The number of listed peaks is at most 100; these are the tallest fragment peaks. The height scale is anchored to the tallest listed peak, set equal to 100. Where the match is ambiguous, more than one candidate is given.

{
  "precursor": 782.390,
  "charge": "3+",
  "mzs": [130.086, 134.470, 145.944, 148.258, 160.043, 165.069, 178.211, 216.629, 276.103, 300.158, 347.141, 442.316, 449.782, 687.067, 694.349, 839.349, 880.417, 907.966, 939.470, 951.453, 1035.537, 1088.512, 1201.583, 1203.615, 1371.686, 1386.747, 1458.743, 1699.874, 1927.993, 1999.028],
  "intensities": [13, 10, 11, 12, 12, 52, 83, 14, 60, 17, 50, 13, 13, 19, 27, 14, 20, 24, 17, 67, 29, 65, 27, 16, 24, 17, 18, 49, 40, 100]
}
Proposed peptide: M[+15.9949]QAALDLQSGILHAADERDFK (0.99)
Molecular formula: C100H161N29O34S; Calculated monoisotopic mass: 2344.1481 Da; Share of listed intensity explained: 68%; Bonds covered: 12 of 20; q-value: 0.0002; Order not shown by the fragments: M1-Q2, L7-Q8, G10-I11, A15-D16, E17-K21
Peak annotations: 694.349 y5; 880.417 y7; 951.453 y8; 1088.512 y9; 1201.583 y10; 1371.686 y12; 1458.743 y13; 1699.874 y15; 907.966 y16^2+; 1927.993 y17; 1999.028 y18; 1035.537 y19^2+; 276.103 b2; 347.141 b3; 130.086 y1-NH3; 300.158 internal-ALD

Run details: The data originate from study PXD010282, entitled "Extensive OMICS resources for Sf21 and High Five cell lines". The study covers Spodoptera frugiperda and Trichoplusia ni. Proteins were subjected to digestion with trypsin. These are deconvoluted peaks, so an ion of higher charge, the precursor included, can appear at its 1+ m/z.